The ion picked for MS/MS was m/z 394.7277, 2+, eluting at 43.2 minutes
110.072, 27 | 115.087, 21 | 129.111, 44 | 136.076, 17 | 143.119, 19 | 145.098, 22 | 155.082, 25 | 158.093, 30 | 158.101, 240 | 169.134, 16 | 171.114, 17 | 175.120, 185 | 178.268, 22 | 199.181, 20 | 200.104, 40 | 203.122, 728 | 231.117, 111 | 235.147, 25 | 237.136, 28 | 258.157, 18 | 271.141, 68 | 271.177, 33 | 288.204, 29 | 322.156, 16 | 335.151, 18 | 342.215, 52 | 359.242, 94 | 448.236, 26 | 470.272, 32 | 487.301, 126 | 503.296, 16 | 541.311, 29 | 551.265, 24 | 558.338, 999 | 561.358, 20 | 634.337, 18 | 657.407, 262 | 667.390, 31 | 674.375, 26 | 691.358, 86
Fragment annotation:
143.119 → internal-VA-CO
158.093 → y1-NH3
171.114 → internal-VA
175.120 → y1
200.104 → internal-AQ
203.122 → a2
231.117 → b2
271.141 → internal-AQA
271.177 → y2-NH3
288.204 → y2
342.215 → y3-NH3
359.242 → y3
470.272 → y4-NH3
487.301 → y4
541.311 → y5-NH3
558.338 → y5
657.407 → y6
Candidates:
* MVAQALR: 99%
PTMs: none
Chemical formula: C33H61N11O9S
Share of listed intensity explained: 78%
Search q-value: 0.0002
Protein: Carbamoyl phosphate synthase large chain (carB, Q2K603)
Residues: 494-500
Protein's organism: Rhizobium etli
Neutral mass: 787.441 Da
Order not shown by the fragments: none

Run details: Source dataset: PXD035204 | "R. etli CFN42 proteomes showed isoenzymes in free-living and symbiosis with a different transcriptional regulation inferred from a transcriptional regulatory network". The sample is from Rhizobium etli CFN 42. The peptides result from digestion with trypsin. Run on LTQ, fragmented with HCD.